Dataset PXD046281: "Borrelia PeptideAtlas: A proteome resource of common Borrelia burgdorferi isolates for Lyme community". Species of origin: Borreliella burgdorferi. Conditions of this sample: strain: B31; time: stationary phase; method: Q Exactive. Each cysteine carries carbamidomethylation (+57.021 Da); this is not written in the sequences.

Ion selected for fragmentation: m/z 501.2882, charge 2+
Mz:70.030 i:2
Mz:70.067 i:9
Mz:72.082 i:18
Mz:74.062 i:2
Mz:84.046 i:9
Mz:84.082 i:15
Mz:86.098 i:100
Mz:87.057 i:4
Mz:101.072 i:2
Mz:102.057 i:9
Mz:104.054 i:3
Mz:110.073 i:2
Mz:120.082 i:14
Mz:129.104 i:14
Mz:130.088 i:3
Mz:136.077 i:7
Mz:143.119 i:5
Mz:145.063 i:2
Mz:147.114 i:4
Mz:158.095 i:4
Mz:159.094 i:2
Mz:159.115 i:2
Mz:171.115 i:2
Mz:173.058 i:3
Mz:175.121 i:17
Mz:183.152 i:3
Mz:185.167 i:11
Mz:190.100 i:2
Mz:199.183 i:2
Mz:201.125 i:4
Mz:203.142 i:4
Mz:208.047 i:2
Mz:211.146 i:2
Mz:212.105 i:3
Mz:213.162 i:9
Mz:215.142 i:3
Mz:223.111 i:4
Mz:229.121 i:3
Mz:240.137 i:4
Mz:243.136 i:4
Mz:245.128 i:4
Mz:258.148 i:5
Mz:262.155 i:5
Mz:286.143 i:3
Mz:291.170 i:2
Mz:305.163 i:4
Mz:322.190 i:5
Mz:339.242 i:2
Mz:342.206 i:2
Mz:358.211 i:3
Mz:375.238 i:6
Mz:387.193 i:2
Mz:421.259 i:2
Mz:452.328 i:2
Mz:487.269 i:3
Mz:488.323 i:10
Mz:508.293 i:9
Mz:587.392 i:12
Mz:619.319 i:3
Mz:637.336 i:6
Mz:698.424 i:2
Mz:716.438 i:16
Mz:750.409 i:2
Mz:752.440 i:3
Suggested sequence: N[Deamidated]GIEVILSR (99%)
Calculated mass: 1000.5553 Da
Explained intensity: 63%
Backbone bonds with an ion: 7 of 8
Observed mass: 1000.562 Da
Stretches of unproven order: N1-G2
Identified fragments: 72.082: immonium V, 84.046: immonium E-H2O, 86.098: immonium L/I, 102.057: immonium E, 143.119: internal GI-CO, 145.063: a2, 158.095: y1-NH3, 171.115: internal GI, 173.058: b2, 175.121: y1, 185.167: internal VI-CO, 201.125: internal LS, 213.162: internal VI, 215.142: internal IE-CO, 229.121: internal EV, 243.136: internal IE, 245.128: y2-NH3, 258.148: a3, 262.155: y2, 286.143: b3, 342.206: internal IEV, 358.211: y3-NH3, 375.238: y3, 488.323: y4, 587.392: y5, 698.424: y6-H2O, 716.438: y6